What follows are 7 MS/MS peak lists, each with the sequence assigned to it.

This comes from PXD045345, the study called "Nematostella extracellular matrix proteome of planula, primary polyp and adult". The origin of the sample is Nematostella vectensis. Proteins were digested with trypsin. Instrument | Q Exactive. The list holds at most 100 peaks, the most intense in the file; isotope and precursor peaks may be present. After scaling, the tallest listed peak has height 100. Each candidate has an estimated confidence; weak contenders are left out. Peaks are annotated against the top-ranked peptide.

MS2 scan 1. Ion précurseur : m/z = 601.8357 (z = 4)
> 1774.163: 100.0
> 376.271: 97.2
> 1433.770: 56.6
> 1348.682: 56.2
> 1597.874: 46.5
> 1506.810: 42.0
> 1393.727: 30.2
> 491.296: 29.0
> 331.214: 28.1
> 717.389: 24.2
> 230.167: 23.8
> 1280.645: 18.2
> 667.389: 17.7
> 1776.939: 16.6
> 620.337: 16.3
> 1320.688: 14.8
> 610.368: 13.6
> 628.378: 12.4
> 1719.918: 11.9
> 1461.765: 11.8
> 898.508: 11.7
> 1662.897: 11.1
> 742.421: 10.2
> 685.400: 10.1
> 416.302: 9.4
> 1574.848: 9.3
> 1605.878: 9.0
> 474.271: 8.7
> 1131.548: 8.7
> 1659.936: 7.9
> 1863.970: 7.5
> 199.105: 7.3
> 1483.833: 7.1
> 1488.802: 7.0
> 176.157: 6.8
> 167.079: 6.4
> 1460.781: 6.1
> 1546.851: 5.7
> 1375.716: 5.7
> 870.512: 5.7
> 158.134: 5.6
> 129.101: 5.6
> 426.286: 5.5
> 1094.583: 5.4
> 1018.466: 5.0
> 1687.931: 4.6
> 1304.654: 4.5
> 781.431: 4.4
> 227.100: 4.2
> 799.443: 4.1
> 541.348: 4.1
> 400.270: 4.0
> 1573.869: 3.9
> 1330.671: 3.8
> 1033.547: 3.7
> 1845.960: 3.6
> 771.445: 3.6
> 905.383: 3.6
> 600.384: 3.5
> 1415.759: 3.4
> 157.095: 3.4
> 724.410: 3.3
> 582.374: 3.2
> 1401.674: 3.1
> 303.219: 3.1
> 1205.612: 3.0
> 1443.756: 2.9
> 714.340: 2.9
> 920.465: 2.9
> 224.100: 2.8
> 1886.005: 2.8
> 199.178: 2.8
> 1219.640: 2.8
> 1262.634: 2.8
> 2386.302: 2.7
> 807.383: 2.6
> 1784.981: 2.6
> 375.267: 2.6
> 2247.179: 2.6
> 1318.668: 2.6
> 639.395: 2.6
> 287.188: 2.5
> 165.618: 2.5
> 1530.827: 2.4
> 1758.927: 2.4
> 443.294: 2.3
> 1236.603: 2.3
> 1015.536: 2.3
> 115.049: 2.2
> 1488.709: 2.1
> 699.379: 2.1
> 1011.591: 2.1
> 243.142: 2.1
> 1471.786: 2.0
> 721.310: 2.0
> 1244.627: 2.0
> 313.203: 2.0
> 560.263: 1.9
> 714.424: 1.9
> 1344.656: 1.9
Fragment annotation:
mz,ion
376.271,y1 +K[TMT6plex]
491.296,y2 +D
620.337,y3 +E
717.389,y4 +P
1280.645,y9
1393.727,y10 +L
1506.810,y11 +L
1605.878,y12 +V
1662.897,y13 +G
1719.918,y14 +G
1776.939,y15 +G
1863.970,y16 +S
331.214,b1 +[TMT6plex]-T
541.348,b3 +LP
628.378,b4 +S
685.400,b5 +G
742.421,b6 +G
799.443,b7 +G
898.508,b8 +V
1011.591,b9 +L
1348.682,b12 +LGE[Cation:Ca]
1461.765,b13 +I
1574.848,b14 +L
1687.931,b15 +L
1784.981,b16 +P
474.271,y2-17
699.379,y4-18
1205.612,y8-18
1262.634,y9-18
1375.716,y10-18
1488.802,y11-18
1758.927,y15-18
1845.960,y16-18
426.286,b2-18
610.368,b4-18
667.389,b5-18
724.410,b6-18
781.431,b7-18
1330.671,b12-18
1443.756,b13-18
303.219,a1
416.302,a2
600.384,a4
714.424,a6
771.445,a7
870.512,a8
1320.688,a12
1433.770,a13
1546.851,a14
1659.936,a15
115.049,internal GG
129.101,internal GV-28
157.095,internal GV
199.105,internal PE-28
227.100,internal PE
230.167,intact tag
Match: [TMT6plex]-TLPSGGGVLLGEILLPEDK[TMT6plex] and a calcium ion in place of two protons (+37.947 Da), position not fixed by the fragments
ID confidence: probable, 90%

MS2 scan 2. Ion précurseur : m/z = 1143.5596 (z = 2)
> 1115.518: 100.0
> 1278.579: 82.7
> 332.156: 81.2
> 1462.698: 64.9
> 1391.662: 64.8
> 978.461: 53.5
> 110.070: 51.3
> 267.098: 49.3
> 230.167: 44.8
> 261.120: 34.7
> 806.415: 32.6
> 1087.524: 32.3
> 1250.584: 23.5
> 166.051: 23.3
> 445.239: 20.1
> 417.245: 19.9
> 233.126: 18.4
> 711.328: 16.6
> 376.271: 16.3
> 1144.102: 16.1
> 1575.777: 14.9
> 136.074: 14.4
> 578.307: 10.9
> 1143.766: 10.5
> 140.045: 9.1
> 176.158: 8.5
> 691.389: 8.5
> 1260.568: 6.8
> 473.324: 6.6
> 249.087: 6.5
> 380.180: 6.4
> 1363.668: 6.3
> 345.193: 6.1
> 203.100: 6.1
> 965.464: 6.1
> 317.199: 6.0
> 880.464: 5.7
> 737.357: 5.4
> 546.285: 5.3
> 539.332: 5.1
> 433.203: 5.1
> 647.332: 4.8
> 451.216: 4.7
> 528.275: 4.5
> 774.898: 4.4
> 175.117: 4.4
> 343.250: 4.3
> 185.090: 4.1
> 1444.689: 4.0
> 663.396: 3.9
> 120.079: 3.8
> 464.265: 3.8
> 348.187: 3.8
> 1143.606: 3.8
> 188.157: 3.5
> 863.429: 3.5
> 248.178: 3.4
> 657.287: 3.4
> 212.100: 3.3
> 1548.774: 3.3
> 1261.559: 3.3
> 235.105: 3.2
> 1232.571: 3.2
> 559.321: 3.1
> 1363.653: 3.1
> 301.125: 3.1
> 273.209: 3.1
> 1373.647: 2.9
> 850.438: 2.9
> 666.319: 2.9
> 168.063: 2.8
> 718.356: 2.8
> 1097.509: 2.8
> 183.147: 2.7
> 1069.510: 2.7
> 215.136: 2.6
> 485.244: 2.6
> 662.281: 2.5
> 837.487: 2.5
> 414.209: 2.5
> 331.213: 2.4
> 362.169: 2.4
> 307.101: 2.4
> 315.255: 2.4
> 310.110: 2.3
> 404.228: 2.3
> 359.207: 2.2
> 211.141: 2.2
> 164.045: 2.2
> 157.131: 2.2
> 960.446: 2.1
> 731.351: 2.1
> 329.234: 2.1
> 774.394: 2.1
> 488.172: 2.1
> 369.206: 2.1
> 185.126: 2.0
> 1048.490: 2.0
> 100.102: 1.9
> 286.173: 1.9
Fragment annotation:
mz,ion
166.051,y1 +M[Oxidation]
267.098,y2 +T
380.180,y3 +I
451.216,y4 +A
711.328,y6 +PY
317.199,b1 +[TMT6plex]-S
464.265,b2 +F
578.307,b3 +N
691.389,b4 +I
806.415,b5 +D
863.429,b6 +G
978.461,b7 +D
1115.518,b8 +H
1278.579,b9 +Y
1391.662,b10 +L
1462.698,b11 +A
1575.777,b12 +I
203.100,y2-64
249.087,y2-18
362.169,y3-18
433.203,y4-18
647.332,y6-64
960.446,b7-18
1097.509,b8-18
1260.568,b9-18
1373.647,b10-18
1444.689,b11-18
663.396,a4
1087.524,a8
1250.584,a9
1363.668,a10
157.131,internal LA-28
183.147,internal IP-28
185.126,internal LA
211.141,internal IP
215.136,internal IT
233.126,internal PY-28
235.105,internal YA
261.120,internal PY
286.173,internal AIT
301.125,internal HY
310.110,internal GDH
332.156,internal PYA
348.187,internal YLA
414.209,internal HYL
445.239,internal AIPY
485.244,internal HYLA
546.285,internal PYAIT
110.070,Imm-H
120.079,Imm-F
136.074,Imm-Y
230.167,intact tag
Match: [TMT6plex]-SFNIDGDHYLAIPYAITM[Oxidation]
ID confidence: confident, 99%

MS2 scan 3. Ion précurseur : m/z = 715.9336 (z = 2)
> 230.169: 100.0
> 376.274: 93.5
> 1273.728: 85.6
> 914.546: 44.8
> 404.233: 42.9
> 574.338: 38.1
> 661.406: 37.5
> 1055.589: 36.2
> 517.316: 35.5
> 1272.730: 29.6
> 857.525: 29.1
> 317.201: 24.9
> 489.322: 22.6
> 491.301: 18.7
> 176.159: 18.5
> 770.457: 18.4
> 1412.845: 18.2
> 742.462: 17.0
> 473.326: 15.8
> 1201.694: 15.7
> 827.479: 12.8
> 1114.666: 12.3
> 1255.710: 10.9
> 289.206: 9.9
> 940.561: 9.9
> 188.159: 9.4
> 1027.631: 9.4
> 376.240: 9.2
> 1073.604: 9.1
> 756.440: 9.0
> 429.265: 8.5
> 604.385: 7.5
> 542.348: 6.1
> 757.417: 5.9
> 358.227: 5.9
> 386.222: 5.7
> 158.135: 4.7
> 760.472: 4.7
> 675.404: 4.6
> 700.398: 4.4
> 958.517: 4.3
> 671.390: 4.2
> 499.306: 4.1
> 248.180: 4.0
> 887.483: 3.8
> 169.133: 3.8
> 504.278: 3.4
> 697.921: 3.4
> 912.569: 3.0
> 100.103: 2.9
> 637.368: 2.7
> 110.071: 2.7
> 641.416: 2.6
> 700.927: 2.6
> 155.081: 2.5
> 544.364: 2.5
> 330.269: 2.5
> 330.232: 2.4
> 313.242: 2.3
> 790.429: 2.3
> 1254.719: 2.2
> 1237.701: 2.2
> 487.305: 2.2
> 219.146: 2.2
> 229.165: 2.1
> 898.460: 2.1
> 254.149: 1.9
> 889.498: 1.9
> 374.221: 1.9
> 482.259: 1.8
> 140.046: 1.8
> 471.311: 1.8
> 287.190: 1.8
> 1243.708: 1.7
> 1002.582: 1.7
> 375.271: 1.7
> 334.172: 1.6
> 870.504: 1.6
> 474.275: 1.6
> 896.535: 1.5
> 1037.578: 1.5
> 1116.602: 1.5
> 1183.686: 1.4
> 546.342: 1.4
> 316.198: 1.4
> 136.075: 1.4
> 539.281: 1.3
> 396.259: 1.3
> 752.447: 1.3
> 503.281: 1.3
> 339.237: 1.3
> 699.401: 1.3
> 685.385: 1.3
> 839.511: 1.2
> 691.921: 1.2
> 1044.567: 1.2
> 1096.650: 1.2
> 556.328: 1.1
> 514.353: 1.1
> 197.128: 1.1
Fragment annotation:
mz,ion
376.274,y1 +K[TMT6plex]
473.326,y2 +P
544.364,y3 +A
675.404,y4 +M
790.429,y5 +D
889.498,y6 +V
1002.582,y7 +L
358.227,b1 +[TMT6plex]-Q
429.265,b2 +A
542.348,b3 +L
641.416,b4 +V
756.440,b5 +D
887.483,b6 +M
958.517,b7 +A
330.232,a1
514.353,a3
230.169,intact tag
Match: [TMT6plex]-QALVDMAPK[TMT6plex]
ID confidence: probable, 90%

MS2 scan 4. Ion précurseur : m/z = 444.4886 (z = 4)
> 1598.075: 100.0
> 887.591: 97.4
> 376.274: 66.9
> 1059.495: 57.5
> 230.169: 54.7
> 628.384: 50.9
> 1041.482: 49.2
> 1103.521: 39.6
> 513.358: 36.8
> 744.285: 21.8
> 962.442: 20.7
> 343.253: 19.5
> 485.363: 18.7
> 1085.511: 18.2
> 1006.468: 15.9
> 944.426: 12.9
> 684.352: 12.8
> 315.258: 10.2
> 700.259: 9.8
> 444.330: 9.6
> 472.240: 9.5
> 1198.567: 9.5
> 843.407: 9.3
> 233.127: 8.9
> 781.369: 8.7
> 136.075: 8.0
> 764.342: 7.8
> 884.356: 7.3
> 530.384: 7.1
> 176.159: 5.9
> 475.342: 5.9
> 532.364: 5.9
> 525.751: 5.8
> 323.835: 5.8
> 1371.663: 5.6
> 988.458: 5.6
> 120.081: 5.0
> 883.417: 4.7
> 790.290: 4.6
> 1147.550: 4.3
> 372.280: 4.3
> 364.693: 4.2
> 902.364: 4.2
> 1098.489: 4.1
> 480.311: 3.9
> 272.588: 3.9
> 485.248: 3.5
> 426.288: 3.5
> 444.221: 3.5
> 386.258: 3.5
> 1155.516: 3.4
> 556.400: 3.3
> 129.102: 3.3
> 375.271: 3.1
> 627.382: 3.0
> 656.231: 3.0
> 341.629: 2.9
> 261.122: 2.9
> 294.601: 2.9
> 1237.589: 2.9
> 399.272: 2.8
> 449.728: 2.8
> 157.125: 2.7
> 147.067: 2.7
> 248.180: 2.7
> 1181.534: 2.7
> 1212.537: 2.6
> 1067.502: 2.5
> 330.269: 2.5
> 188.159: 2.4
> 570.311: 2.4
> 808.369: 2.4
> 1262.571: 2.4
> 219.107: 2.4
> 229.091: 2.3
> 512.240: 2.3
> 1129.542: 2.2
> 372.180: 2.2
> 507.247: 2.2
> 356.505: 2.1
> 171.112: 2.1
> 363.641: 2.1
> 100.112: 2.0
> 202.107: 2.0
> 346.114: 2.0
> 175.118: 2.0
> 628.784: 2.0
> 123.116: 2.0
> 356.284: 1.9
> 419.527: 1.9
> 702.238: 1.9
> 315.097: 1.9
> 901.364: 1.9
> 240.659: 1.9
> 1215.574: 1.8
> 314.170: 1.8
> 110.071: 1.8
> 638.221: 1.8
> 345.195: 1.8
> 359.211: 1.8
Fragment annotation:
mz,ion
376.274,y1 +K[TMT6plex]
475.342,y2 +V
532.364,y3 +G
525.751,y7(2+)
1147.550,y8 +P
1262.571,y9 +D
343.253,b1 +[TMT6plex]-L
513.358,b3 +GL
628.384,b4 +D
1041.482,b7 +PYD[Cation:Ca]
1129.542,y8-18
315.258,a1
372.280,a2
485.363,a3
136.075,Imm-Y
230.169,intact tag
Match: [TMT6plex]-LGLDPYDTTGVK[TMT6plex] plus a calcium ion in place of two protons (+37.947 Da), site not determined
ID confidence: probable, 90%

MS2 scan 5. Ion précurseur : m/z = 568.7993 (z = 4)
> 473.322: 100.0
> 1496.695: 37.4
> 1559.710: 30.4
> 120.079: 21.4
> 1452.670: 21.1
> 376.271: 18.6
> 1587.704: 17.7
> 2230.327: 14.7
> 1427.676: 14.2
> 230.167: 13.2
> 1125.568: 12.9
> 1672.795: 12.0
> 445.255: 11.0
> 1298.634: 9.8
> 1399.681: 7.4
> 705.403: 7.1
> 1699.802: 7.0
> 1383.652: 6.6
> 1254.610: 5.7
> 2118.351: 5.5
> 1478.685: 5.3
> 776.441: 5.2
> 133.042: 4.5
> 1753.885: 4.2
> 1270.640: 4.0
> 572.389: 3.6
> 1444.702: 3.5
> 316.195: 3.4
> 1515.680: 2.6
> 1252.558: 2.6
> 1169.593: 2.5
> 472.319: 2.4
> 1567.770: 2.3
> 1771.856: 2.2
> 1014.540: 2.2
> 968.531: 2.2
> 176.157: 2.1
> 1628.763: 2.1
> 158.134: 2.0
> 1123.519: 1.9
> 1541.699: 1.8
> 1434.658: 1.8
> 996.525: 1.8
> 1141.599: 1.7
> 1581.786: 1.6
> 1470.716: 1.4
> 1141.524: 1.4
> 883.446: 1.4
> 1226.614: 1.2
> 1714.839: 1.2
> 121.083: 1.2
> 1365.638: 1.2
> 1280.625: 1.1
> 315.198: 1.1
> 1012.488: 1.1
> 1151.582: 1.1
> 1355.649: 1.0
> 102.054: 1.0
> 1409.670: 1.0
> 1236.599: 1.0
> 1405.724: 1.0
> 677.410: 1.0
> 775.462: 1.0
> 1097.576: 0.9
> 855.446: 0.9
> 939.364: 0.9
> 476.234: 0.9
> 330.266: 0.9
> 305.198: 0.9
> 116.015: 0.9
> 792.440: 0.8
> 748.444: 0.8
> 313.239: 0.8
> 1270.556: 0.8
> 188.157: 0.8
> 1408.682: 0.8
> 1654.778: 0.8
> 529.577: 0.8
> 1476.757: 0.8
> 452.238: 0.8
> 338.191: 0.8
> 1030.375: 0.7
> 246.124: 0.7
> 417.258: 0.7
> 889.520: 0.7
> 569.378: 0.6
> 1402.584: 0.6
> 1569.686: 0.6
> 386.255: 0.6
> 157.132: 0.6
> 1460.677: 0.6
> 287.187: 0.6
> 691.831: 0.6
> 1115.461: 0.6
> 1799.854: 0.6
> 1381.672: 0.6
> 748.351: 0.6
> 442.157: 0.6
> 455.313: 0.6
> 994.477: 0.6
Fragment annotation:
mz,ion
376.271,y1 +K[TMT6plex]
473.322,y2 +P
572.389,y3 +V
1383.652,y9
1567.770,y11 +AI
1714.839,y12 +F
287.187,b1 +[TMT6plex]-G
445.255,b3 +TG
705.403,b5 +IF
776.441,b6 +A
889.520,b7 +I
1169.593,b9 +LE[Cation:Ca]
1298.634,b10 +E
1427.676,b11 +E
1587.704,b12 +C[Carbamidomethyl]
1799.854,b14 +IV
455.313,y2-18
1252.558,y8-18
1365.638,y9-18
1151.582,b9-18
1280.625,b10-18
1409.670,b11-18
1569.686,b12-18
417.258,a3
677.410,a5
748.444,a6
1141.599,a9
1270.640,a10
1399.681,a11
1559.710,a12
1771.856,a14
102.054,Imm-E
120.079,Imm-F
133.042,Imm-C(cam)
230.167,intact tag
121.083,Imm-F+i
Match: [TMT6plex]-GTGIFAILEEEC[Carbamidomethyl]IVPK[TMT6plex] + a calcium ion in place of two protons (+37.947 Da) (site open)
ID confidence: probable, 90%

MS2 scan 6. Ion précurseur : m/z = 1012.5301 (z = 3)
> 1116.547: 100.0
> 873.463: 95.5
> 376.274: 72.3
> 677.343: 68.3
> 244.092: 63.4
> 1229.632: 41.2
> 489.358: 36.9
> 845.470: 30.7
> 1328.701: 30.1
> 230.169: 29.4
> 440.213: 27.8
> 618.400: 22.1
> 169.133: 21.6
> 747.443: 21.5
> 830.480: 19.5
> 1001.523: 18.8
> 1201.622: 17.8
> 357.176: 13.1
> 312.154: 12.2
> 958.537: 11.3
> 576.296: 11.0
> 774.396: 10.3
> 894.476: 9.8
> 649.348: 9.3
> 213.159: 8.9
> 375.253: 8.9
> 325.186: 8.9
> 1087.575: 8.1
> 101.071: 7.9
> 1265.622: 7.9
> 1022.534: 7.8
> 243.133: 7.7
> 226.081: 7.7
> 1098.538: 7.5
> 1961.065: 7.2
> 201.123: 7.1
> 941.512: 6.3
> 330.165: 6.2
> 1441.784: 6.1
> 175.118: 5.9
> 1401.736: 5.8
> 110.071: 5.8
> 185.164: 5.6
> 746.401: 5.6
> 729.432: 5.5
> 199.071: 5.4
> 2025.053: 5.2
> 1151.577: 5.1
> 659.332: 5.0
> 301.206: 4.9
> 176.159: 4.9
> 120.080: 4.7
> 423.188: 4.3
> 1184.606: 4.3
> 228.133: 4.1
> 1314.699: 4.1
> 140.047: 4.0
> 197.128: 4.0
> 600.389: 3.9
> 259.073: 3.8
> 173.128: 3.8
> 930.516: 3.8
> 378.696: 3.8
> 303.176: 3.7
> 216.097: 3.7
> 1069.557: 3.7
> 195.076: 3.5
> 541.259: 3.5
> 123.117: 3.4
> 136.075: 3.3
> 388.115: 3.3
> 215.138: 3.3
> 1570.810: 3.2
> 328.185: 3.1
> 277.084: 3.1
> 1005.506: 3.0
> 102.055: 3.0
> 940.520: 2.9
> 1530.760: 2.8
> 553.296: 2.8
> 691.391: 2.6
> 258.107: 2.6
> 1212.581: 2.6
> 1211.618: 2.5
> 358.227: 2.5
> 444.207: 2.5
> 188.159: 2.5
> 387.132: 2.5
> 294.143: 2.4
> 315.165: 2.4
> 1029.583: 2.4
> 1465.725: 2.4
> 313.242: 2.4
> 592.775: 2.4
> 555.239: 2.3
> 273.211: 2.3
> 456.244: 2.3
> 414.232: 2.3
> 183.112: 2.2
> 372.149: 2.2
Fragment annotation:
mz,ion
376.274,y1 +K[TMT6plex]
489.358,y2 +L
618.400,y3 +E
747.443,y4 +E
894.476,y5 +M[Oxidation]
1022.534,y6 +Q
1151.577,y7 +E
1265.622,y8 +N
1465.725,y10 +SL
301.206,b1 +[TMT6plex]-A
358.227,b2 +G
576.296,b3 +W[Dioxidation]
677.343,b4 +T
774.396,b5 +P
873.463,b6 +V
1001.523,b7 +Q
1116.547,b8 +D
1229.632,b9 +L
1328.701,b10 +V
1441.784,b11 +I
600.389,y3-18
729.432,y4-18
830.480,y5-64
958.537,y6-64
1005.506,y6-17
1087.575,y7-64
1201.622,y8-64
1314.699,y9-64
1401.736,y10-64
659.332,b4-18
1098.538,b8-18
1211.618,b9-18
273.211,a1
649.348,a4
746.401,a5
845.470,a6
169.133,internal PV-28
173.128,internal SL-28
183.112,internal SL-18
185.164,internal LV-28
197.128,internal PV
201.123,internal SL
213.159,internal LV
215.138,internal IE-28
216.097,internal QD-28
228.133,internal VQ
243.133,internal IE
244.092,internal QD
258.107,internal EQ
259.073,internal M[Oxidation]E-18
277.084,internal M[Oxidation]E
312.154,internal IES-18
315.165,internal SLN
325.186,internal PVQ
328.185,internal DLV
330.165,internal IES
357.176,internal QDL
372.149,internal NEQ
440.213,internal PVQD
444.207,internal ESLN
456.244,internal VQDL
553.296,internal PVQDL
101.071,Imm-Q
102.055,Imm-E
230.169,intact tag
Match: [TMT6plex]-AGW[Dioxidation]TPVQDLVIESLNEQM[Oxidation]EELK[TMT6plex]
ID confidence: probable, 90%

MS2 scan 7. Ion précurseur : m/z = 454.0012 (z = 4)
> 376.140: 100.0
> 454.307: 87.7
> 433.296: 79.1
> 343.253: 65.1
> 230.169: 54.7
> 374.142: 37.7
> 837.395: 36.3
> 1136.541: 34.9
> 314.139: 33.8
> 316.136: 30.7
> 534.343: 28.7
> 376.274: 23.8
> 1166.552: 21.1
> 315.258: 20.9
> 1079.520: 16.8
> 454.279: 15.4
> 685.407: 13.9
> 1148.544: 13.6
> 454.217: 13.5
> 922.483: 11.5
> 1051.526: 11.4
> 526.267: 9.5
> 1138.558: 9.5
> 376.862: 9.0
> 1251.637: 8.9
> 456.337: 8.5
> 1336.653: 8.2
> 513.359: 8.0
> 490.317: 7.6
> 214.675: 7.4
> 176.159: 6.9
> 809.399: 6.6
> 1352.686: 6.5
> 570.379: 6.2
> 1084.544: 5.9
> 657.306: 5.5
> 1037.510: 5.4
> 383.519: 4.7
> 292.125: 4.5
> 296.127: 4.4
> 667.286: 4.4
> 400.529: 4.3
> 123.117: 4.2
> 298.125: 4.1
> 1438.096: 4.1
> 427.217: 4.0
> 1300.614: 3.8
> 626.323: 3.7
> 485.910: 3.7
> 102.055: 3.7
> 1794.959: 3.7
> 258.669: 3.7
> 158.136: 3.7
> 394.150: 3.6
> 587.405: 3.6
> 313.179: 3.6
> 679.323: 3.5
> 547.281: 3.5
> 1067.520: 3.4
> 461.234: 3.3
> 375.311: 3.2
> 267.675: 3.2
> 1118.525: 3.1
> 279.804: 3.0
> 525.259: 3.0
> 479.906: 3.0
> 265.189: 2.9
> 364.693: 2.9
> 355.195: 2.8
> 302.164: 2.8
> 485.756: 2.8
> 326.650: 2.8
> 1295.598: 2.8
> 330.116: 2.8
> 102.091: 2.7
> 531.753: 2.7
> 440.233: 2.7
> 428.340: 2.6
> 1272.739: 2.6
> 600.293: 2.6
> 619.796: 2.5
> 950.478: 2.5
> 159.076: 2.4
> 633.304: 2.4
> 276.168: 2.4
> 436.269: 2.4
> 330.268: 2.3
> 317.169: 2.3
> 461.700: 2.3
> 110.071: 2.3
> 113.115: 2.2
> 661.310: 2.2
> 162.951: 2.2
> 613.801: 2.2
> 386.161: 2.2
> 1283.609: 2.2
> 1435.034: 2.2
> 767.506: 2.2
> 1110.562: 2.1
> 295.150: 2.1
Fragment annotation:
mz,ion
376.274,y1 +K[TMT6plex]
433.296,y2 +G
534.343,y3 +T
267.675,y3(2+)
1300.614,y10
679.323,y11(2+) +G
343.253,b1 +[TMT6plex]-I
456.337,b2 +I
513.359,b3 +G
570.379,b4 +G
837.395,b6 +D[Cation:K]N
950.478,b7 +L
1079.520,b8 +E
1166.552,b9 +S
258.669,y3-18(2+)
613.801,y9-17(2+)
1283.609,y10-17
1148.544,b9-18
315.258,a1
428.340,a2
102.055,Imm-E
230.169,intact tag
Match: [TMT6plex]-IIGGDNLESLTGK[TMT6plex] + a potassium ion in place of a proton (+37.956 Da) (site open)
ID confidence: probable, 90%